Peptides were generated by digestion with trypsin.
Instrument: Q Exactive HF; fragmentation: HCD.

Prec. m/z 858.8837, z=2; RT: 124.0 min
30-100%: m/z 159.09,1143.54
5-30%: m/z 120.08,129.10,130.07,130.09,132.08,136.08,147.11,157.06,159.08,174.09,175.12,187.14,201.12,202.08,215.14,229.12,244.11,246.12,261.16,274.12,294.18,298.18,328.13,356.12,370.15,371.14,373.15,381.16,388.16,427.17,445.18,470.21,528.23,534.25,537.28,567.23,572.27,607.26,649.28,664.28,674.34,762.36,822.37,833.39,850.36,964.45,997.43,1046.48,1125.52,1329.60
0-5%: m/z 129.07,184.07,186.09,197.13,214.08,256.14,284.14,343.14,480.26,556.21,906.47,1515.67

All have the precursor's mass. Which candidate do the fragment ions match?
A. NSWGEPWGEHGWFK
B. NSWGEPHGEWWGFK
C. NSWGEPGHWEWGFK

Candidate A.

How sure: very strong, 99%
Peak assignments: y1 +K 147.11; y2 +F 294.18; y3 +W 480.26; y4 +G 537.28; y5 +H 674.34; y8 +WGE 1046.48; y9 +P 1143.54; y9++ 572.27; y11 +GE 1329.60; y12 +W 1515.67; b2 +NS 202.08; b3 +W 388.16; b4 +G 445.18; y1-H2O 129.10; y1-NH3 130.09; y9-H2O 1125.52; b2-H2O 184.07; b3-H2O 370.15; b3-NH3 371.14; b4-H2O 427.17; b5-H2O 556.21; a2 174.09; internal WG 244.11; internal SW-CO 246.12; internal PW-CO 256.14; internal SW 274.12; internal PW 284.14; internal WGE 373.15; internal WGEP 470.21; internal PWGEH 607.26; internal PWGEHG 664.28; immonium F 120.08; immonium W 159.09